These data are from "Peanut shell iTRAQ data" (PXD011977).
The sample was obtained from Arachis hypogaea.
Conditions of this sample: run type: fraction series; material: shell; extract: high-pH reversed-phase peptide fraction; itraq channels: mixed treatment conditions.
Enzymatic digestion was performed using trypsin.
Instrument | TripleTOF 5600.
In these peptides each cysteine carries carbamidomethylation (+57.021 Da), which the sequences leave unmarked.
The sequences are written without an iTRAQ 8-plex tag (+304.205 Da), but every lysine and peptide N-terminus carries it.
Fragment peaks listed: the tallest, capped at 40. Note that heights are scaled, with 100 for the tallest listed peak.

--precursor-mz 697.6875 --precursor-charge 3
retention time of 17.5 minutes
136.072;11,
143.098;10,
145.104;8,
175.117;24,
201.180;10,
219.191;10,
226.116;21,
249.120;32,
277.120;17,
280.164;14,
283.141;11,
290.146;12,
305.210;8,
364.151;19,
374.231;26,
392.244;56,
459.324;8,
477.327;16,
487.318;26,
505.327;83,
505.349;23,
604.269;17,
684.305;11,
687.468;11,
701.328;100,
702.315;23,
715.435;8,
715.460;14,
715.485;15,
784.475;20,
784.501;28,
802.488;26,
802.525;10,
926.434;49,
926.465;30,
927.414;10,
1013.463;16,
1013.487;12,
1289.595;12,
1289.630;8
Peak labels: y1 +R = 175.117; y2 +D = 290.146; y5 +GQE = 604.269; y6 +P = 701.328; y8 +PQ = 926.434; y9 +S = 1013.463; y11 +P[+15.9949]Y = 1289.595; b1 +S = 392.244; b2 +L = 505.327; b4 +PL = 715.460; b5 +S = 802.488; y6-NH3 = 684.305; b2-H2O = 487.318; b5-H2O = 784.475; a2 = 477.327; a4 = 687.468; internal PQ = 226.116; internal P[+15.9949]Y = 277.120; internal QPG = 283.141; internal SP[+15.9949]Y = 364.151; intact tag = 305.210
Proposed sequence: SLPLSP[+15.9949]YSPQPGQEDR
Match probability: 75%